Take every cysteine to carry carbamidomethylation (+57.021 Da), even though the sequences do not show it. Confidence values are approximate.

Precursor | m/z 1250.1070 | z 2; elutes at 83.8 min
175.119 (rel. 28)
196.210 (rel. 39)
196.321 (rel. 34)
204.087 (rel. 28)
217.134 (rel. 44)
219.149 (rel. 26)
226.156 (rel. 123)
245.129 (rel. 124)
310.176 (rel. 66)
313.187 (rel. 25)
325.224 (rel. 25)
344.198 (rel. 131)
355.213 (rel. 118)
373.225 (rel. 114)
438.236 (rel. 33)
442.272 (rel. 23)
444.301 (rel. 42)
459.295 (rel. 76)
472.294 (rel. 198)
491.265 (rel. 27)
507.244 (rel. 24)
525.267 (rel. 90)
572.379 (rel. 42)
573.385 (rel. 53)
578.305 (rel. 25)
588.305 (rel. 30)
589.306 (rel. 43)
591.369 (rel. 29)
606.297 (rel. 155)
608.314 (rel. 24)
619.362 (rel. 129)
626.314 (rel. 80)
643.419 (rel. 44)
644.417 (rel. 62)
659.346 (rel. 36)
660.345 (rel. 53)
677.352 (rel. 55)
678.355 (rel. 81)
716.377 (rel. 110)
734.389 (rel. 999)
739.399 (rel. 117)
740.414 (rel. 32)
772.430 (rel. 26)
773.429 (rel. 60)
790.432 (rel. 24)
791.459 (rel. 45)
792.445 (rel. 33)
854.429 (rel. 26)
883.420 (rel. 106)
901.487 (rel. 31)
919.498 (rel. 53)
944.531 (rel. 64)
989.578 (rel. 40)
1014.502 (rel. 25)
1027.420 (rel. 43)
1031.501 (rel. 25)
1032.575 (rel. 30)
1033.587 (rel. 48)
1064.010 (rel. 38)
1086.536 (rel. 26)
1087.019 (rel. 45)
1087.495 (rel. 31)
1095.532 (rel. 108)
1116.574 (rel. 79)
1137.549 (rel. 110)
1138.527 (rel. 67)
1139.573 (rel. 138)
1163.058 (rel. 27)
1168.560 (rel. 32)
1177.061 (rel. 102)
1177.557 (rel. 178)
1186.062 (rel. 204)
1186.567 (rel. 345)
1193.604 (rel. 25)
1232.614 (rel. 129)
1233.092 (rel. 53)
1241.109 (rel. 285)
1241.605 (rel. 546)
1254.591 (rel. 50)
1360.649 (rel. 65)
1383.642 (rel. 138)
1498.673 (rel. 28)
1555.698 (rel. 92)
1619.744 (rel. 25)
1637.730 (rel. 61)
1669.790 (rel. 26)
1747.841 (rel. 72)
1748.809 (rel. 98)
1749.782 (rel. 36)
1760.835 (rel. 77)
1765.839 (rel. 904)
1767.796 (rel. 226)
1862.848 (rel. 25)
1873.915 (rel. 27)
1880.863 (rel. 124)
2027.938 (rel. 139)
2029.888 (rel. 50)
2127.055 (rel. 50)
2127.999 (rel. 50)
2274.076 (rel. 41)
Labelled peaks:
310.176 → y2
438.236 → y3
525.267 → y4
626.314 → y5
739.399 → y6
854.429 → y7
1139.573 → y9
1254.591 → y10
1383.642 → y11
1498.673 → y12
1555.698 → y13
1765.839 → y15
883.420 → y15++
1880.863 → y16
2027.938 → y17
1064.010 → y18++
2274.076 → y19
1137.549 → y19++
1186.062 → y20++
226.156 → b2
373.225 → b3
472.294 → b4
619.362 → b5
734.389 → b6
944.531 → b8
1116.574 → b10
1360.649 → b12
1760.835 → b15
1873.915 → b16
1031.501 → b18++
1095.532 → b19++
1177.061 → b20++
608.314 → y5-H2O
1747.841 → y15-H2O
1748.809 → y15-NH3
1862.848 → y16-H2O
1177.557 → y20-NH3++
355.213 → b3-H2O
716.377 → b6-H2O
1086.536 → b19-H2O++
1087.019 → b19-NH3++
1168.560 → b20-NH3++
444.301 → a4
591.369 → a5
1241.109 → p-H2O++
1241.605 → p-NH3++
217.134 → int. PF-CO
245.129 → int. PF
344.198 → int. PFV
491.265 → int. PFVF
606.297 → int. PFVFD
1186.567 → y20++ isotope
Likeliest peptide: KPFVFDPIGDEDREDITSQYK
How sure: secure, 99%
PTMs: none | Elemental formula: C112H167N27O38 | Calculated mass: 2498.1965 Da | Precursor error: +1.2 ppm | Intensity explained: 76% | Source protein: protein-glutamine gamma-glutamyltransferase (A0A8R2R716) | Protein positions: 430-450 | Measured neutral mass: 2498.199 Da | Stretches of unproven order: P7-I8, R13-E14

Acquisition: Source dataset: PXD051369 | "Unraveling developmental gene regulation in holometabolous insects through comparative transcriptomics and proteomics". Organism: Bombyx mori. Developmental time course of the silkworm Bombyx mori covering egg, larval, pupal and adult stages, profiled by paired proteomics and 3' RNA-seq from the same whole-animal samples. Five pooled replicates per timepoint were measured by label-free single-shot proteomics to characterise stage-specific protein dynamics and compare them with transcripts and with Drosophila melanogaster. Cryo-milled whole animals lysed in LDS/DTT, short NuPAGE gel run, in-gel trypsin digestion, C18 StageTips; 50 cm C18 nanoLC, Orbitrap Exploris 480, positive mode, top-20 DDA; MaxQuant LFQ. Sample details: material: whole animal; time: pupa, day 3 post-pupation; stage: pupa. Digestion enzyme: trypsin. The spectra come from Orbitrap Exploris 480, and fragmentation was by HCD.